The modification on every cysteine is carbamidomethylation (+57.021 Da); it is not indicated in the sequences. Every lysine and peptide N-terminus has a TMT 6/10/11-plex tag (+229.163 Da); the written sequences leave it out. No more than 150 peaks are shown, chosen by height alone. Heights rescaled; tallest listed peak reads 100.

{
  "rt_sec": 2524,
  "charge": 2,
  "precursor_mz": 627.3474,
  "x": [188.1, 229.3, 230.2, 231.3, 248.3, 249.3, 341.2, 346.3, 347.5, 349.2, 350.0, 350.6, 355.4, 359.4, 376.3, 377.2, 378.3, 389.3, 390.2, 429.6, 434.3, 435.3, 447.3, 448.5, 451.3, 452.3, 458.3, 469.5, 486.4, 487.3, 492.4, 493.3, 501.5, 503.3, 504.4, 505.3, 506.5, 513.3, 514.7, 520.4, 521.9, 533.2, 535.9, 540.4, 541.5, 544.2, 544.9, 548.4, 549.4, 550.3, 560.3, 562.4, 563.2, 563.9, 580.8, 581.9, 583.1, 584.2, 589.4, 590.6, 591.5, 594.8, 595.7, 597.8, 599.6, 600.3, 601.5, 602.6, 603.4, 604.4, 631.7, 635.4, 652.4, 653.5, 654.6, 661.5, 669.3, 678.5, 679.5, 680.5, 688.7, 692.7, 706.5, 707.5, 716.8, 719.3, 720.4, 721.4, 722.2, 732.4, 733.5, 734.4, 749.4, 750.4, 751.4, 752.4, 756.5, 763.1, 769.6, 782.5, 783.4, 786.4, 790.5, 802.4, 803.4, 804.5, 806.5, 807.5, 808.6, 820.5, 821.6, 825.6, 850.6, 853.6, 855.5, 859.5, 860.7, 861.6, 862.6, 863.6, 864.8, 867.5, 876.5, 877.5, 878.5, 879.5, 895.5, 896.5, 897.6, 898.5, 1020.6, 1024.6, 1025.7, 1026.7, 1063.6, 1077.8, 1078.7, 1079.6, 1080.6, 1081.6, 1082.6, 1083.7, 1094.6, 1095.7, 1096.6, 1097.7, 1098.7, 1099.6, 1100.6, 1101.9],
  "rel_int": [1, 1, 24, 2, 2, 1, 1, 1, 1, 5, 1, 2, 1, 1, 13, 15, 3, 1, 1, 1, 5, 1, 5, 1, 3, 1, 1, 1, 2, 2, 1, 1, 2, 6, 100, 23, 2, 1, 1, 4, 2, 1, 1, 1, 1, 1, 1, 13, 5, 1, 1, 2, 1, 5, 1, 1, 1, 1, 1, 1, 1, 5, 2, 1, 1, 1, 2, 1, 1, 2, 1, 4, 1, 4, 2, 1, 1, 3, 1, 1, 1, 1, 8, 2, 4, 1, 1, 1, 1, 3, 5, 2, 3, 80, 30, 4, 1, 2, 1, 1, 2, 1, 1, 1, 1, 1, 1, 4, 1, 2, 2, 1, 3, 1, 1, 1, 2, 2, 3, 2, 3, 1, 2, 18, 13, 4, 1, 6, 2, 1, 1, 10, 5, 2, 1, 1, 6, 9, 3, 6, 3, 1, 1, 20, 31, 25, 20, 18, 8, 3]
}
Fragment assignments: 349.2 = a_1 | 376.3 = y_1 | 377.2 = b_1 | 378.3 = b_1 M+1 | 434.3 = b_2 | 435.3 = b_2 M+1 | 447.3 = y_2 | 487.3 = y_3-NH3 | 504.4 = y_3 | 505.3 = y_3 M+1 | 520.4 = a_3 | 548.4 = b_3 | 549.4 = b_3 M+1 | 635.4 = b_4 | 706.5 = y_5 | 707.5 = y_5 M+1 | 732.4 = b_5-H2O | 733.5 = b_5-NH3 | 734.4 = b_5-NH3 M+1 | 750.4 = b_5 | 751.4 = b_5 M+1 | 807.5 = b_6 | 808.6 = b_6 M+1 | 820.5 = y_6 | 877.5 = y_7
First choice: FGNSDGAK [near certain]
Chemical formula: C49[13C]8H90N12[15N]2O17
Precursor mass error: -1.2 ppm
Intensity explained: 49%
Cleavages seen: 7 of 7
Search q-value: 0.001
Protein: RanBD1 domain-containing protein (PECAL_6P13880, A0A8J2T1Z3)
Position in protein: 218-225
Species: Pelagomonas calceolata

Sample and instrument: Source organism: Pelagomonas calceolata. Sample conditions: strain: CCMP1756; material: cells; medium: Aquil synthetic seawater; mixed conditions: iron replete, deplete and resupply at high and low light, day and night, plus pooled reference; fraction: 10. Protein cleavage by trypsin. Fragment spectra were generated by CID and measured on LTQ Orbitrap Velos. MS2 resolution: low (0.5 m/z tolerance).